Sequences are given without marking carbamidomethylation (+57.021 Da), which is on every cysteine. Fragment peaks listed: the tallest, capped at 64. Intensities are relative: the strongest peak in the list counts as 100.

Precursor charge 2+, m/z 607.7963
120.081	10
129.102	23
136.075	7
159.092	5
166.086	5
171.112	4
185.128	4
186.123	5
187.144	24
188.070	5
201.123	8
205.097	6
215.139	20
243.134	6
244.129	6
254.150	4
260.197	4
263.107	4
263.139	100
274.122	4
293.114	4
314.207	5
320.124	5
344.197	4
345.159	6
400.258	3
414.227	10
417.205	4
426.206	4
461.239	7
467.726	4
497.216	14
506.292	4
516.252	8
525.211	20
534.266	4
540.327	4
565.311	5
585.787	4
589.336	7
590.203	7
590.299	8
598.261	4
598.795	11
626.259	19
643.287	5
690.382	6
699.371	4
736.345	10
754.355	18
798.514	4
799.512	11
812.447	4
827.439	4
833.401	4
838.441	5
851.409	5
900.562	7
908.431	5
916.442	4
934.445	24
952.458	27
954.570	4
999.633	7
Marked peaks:
* 120.081 = Imm-F
* 166.086 = y1
* 263.139 = y2
* 414.227 = y7²⁺
* 417.205 = b7-H2O²⁺
* 426.206 = b7²⁺
* 461.239 = y4
* 467.726 = b8-H2O²⁺
* 497.216 = a4
* 516.252 = b9-H2O²⁺
* 525.211 = b4
* 589.336 = y5
* 598.261 = a5
* 598.795 = parent-H2O²⁺
* 626.259 = b5
* 690.382 = y6
* 736.345 = b6-H2O
* 754.355 = b6
* 827.439 = y7
* 833.401 = b7-H2O
* 851.409 = b7
* 934.445 = b8-H2O
* 952.458 = b8
Candidates, best first:
  [-17.0265]-QFEHTKPTPF 99%
Mods: cyclisation to pyroglutamate on the N-terminus; Elemental formula: C58H79N13O16; Precursor mass error: +1.0 ppm; Explained intensity: 55%; Organism: Homo sapiens; Measured neutral mass: 1213.578 Da; Order taken from the database: Q1-E3

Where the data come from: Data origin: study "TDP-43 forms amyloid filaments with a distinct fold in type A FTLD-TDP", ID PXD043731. Species: Homo sapiens. The peptides come from proteins digested with chymotrypsin. The instrument was Orbitrap Eclipse, and the fragmentation method was HCD.